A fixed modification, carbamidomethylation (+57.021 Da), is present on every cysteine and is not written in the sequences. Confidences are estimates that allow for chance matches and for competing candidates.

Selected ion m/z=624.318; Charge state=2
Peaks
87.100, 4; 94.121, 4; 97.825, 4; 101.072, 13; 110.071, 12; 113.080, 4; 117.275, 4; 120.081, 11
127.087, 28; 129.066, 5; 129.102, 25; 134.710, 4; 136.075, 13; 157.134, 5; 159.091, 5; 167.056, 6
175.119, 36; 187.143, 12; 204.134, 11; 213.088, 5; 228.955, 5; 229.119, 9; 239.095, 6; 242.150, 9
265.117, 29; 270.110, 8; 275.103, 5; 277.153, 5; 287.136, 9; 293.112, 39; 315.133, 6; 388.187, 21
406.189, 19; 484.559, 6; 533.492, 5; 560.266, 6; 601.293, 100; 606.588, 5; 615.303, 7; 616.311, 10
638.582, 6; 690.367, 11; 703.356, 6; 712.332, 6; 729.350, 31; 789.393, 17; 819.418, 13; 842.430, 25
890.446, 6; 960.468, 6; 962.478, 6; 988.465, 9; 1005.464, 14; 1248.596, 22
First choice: EYLLQPEAER (prob. 0.99)
Formula: C55H86N14O19 | Matched intensity: 50% | Backbone bonds with an ion: 5 of 9 | Taxon: Pseudomonas aeruginosa | Stretches of unproven order: E1-Y2, P6-E9
Fragment annotation: 101.072 Q immonium | 136.075 Y immonium | 175.119 y_1+ | 242.150 internal LQ | 265.117 a_2+ | 275.103 b_2-H2O+ | 277.153 internal YL | 287.136 y_2-NH3+ | 293.112 b_2+ | 388.187 b_3-H2O+ | 601.293 y_5+ | 615.303 precursor-H2O++ | 712.332 y_6-NH3+ | 729.350 y_6+ | 842.430 y_7+

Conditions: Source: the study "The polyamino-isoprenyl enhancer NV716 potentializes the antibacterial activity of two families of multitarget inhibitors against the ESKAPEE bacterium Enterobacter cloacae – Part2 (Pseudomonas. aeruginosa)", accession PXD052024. Origin (species): Pseudomonas aeruginosa BWHPSA046. Target proteins of the cyclophostin/cyclipostin analog inhibitor probe CyC32yne were captured from a total lysate of Pseudomonas aeruginosa PAO1 by click-chemistry activity-based protein profiling. Probe-treated lysate was compared with a DMSO control lysate by label-free proteomics. Sample conditions: strain: PAO1; material: total cell lysate; extract: streptavidin enrichment of desthiobiotin-clicked proteins. Digestion of the proteins employed trypsin. The peptides were measured on Q Exactive Plus. Fragments with a clear isotope pattern were recalculated as singly charged ions.